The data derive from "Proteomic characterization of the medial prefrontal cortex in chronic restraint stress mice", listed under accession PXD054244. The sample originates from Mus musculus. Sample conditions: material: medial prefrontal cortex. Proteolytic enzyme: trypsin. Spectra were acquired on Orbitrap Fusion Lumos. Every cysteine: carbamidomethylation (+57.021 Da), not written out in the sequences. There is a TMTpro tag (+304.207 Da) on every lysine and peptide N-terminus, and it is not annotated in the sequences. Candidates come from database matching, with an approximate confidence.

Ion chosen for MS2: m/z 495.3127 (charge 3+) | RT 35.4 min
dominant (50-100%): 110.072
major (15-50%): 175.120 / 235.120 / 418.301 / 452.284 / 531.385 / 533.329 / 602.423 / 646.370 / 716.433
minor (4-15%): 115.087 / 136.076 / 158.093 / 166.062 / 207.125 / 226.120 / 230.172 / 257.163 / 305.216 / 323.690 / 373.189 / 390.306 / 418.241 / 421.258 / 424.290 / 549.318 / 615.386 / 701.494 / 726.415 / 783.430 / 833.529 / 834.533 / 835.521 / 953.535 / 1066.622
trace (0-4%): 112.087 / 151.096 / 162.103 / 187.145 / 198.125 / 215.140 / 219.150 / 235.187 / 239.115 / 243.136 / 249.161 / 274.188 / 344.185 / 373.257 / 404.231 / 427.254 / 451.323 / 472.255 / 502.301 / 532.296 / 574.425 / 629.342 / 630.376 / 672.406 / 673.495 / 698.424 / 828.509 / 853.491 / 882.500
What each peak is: imm. H = 110.07, imm. R-NH3 = 112.09, y1-NH3+ = 158.09, y1+ = 175.12, internal PQ-CO = 198.13, internal HP-CO = 207.13, internal PQ = 226.12, internal HP = 235.12, y2-NH3+ = 257.16, y2+ = 274.19, cleaved tag = 305.22, y5++ = 323.69, internal PQF = 373.19, a1+ = 390.31, y3-NH3+ = 404.23, b1+ = 418.30, y3+ = 421.26, internal PQFV = 472.26, b2+ = 531.39, y4-NH3+ = 532.30, y4+ = 549.32, a3+ = 574.43, b3+ = 602.42, y5-NH3+ = 629.34, y5+ = 646.37, a4+ = 673.50, b4+ = 701.49, y6+ = 783.43, y7+ = 882.50, y8+ = 953.54, y9+ = 1066.62
Top candidate: IIAVHPQFVR
Posterior probability: 0.90
Modified residues: only the fixed ones; Calculated monoisotopic mass: 1482.8996 Da; Intensity explained: 67%; Neutral mass: 1482.916 Da
Likely co-fragmented peptide: LDPHTLEVVR, 3+, precursor 494.96. Ions: y3+ = 373.26, y4+ = 502.30, b2+ = 533.33, y5+ = 615.39, y6+ = 716.43, y7+ = 853.49